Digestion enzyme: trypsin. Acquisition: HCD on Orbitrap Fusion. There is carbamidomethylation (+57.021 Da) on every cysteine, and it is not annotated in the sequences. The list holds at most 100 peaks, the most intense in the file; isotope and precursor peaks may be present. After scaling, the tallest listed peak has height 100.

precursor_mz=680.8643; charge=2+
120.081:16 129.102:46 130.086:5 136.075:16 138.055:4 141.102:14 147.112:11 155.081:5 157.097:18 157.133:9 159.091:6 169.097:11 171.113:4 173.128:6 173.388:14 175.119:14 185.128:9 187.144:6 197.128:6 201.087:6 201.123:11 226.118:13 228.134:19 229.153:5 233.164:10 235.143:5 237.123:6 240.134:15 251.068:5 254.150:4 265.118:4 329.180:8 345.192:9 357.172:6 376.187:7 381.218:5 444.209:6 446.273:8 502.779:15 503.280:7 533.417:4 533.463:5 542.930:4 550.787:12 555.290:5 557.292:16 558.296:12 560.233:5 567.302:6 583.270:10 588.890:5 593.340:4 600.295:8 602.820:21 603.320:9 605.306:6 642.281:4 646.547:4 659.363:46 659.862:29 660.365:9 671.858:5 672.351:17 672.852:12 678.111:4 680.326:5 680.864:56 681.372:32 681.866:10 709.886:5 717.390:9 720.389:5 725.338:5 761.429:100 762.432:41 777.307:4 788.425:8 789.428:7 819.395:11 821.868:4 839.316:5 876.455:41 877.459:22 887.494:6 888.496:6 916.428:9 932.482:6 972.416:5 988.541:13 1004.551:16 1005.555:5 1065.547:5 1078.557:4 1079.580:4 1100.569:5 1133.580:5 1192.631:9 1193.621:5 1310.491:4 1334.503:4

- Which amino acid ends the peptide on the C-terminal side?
  Arginine [R].

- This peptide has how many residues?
  The peptide has 12 residues.

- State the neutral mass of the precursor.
  (m/z − 1.00728) × 2 = 1359.714 Da.

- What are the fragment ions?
  120.081 = imm. F, 129.102 = a1, 141.102 = internal PA-CO, 157.097 = b1, 169.097 = internal PA, 173.128 = internal SI-CO, 175.119 = y1, 201.087 = internal AE, 201.123 = internal SI, 228.134 = b2, 329.180 = a3, 376.187 = b7-NH3²⁺, 381.218 = y7²⁺, 444.209 = internal AEKD, 446.273 = y4, 502.779 = y9²⁺, 503.280 = y9²⁺ iso1, 567.302 = y10²⁺, 583.270 = b5-NH3, 593.340 = y5, 600.295 = b5, 602.820 = y11²⁺, 603.320 = y11²⁺ iso1, 671.858 = precursor-H2O²⁺, 672.351 = precursor-NH3²⁺, 672.852 = precursor-NH3²⁺ iso1, 680.864 = precursor²⁺, 681.372 = precursor²⁺ iso1, 761.429 = y7, 762.432 = y7 iso1, 876.455 = y8, 877.459 = y8 iso1, 1004.551 = y9, 1005.555 = y9 iso1

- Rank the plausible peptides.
  [+43.0058]-LAEKDPAFASIR
Match probability: 0.85
Next best: another sequence or form, probability 0.15

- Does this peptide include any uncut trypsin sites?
  The peptide has 1, after K4.

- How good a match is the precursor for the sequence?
  The theoretical m/z is 680.8646, which gives an error of -0.5 ppm.

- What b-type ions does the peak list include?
  b1, b2 and b5.